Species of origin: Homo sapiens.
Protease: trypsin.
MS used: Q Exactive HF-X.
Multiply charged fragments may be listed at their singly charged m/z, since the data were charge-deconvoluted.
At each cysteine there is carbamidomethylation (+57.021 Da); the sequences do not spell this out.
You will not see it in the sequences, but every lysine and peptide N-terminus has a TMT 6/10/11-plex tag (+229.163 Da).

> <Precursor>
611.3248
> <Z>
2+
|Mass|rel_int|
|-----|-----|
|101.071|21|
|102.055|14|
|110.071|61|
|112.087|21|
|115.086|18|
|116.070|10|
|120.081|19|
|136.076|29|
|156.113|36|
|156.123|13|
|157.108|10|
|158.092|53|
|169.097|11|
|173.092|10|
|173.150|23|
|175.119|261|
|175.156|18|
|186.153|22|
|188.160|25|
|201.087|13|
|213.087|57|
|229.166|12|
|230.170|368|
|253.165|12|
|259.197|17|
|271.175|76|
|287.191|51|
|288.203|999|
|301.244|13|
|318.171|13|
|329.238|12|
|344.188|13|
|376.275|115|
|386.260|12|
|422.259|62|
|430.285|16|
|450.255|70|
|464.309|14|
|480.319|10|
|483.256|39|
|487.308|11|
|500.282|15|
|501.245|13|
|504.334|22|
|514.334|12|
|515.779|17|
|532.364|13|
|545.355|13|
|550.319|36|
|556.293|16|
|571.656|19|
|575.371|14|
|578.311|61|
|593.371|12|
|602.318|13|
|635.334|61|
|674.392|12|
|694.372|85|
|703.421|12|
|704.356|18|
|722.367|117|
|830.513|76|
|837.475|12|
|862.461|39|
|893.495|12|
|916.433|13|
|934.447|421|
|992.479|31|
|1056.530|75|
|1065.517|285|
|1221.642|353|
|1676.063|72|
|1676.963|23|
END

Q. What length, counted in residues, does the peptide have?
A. It contains 9 residues.

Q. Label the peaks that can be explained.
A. 175.119 -> y1, 288.203 -> y2, 500.282 -> y4, 287.191 -> b1, 450.255 -> b2, 578.311 -> b3, 635.334 -> b4, 722.367 -> b5, 934.447 -> b7, 157.108 -> y1-18, 158.092 -> y1-17, 271.175 -> y2-17, 483.256 -> y4-17, 704.356 -> b5-18, 916.433 -> b7-18, 259.197 -> a1, 422.259 -> a2, 550.319 -> a3, 694.372 -> a5, 602.318 -> p-18^2, 1221.642 -> p, 213.087 -> internal PD, 101.071 -> Q immonium, 112.087 -> R-17 immonium, 136.076 -> Y immonium, 230.170 -> cleaved tag

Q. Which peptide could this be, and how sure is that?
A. GYQGSPDLR [0.99]

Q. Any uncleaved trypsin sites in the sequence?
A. No site was missed.

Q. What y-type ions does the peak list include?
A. y1, y2 and y4.